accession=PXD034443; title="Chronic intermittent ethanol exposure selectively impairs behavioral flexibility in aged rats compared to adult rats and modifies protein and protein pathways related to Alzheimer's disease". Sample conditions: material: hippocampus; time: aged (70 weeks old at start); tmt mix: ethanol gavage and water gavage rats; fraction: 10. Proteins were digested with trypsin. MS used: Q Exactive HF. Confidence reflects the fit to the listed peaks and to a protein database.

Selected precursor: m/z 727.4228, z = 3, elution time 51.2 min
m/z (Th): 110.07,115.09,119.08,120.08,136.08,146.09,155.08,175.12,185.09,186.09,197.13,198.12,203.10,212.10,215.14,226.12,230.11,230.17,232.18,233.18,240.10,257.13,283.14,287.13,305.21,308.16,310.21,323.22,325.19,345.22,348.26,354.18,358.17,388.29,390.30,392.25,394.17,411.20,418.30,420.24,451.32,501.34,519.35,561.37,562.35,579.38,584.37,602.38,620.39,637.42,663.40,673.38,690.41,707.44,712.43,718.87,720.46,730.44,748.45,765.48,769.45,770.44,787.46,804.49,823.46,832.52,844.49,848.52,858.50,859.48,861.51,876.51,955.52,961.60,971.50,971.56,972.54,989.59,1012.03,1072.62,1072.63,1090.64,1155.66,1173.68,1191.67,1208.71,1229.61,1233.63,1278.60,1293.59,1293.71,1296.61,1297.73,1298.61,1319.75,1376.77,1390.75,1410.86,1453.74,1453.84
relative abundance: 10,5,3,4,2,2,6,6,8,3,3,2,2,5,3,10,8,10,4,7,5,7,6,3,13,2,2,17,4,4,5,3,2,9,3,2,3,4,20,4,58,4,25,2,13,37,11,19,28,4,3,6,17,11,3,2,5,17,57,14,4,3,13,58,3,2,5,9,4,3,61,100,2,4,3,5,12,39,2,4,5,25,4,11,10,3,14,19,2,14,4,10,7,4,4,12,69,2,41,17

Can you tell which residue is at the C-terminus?
The residue is lysine (K).

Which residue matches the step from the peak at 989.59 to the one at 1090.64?
gap=101.05; residue=threonine (T); residue mass=101.05

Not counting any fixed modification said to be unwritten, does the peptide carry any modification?
Modified: yes (a TMTpro tag on the N-terminus and a TMTpro tag on K14).

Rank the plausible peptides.
(+304.21)-LTTQQITTQGPQQK(+304.21), probability 99%

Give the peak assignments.
155.08  int(GP)
185.09  int(TT-H2O)
186.09  int(QG)
197.13  int(IT-H2O)
198.12  int(PQ-CO)
203.10  int(TT)
212.10  int(TQ-H2O)
215.14  int(IT)
226.12  int(PQ)
230.11  int(TQ)
257.13  int(QQ)
283.14  int(QGP)
287.13  int(TQG)
305.21  tag ion
354.18  int(PQQ)
358.17  int(TQQ)
390.30  a(1)+
411.20  int(QGPQ)
418.30  b(1)+
451.32  y(1)+
501.34  b(2)-H2O+
519.35  b(2)+
561.37  y(2)-H2O+
562.35  y(2)-NH3+
579.38  y(2)+
602.38  b(3)-H2O+
620.39  b(3)+
690.41  y(3)-NH3+
707.44  y(3)+
720.46  a(4)+
730.44  b(4)-H2O+
748.45  b(4)+
787.46  y(4)-NH3+
804.49  y(4)+
844.49  y(5)-NH3+
848.52  a(5)+
858.50  b(5)-H2O+
859.48  b(5)-NH3+
861.51  y(5)+
876.51  b(5)+
961.60  a(6)+
972.54  y(6)-NH3+
989.59  b(6)+
1072.63  b(7)-H2O+
1090.64  b(7)+
1173.68  b(8)-H2O+
1319.75  b(9)+
1376.77  b(10)+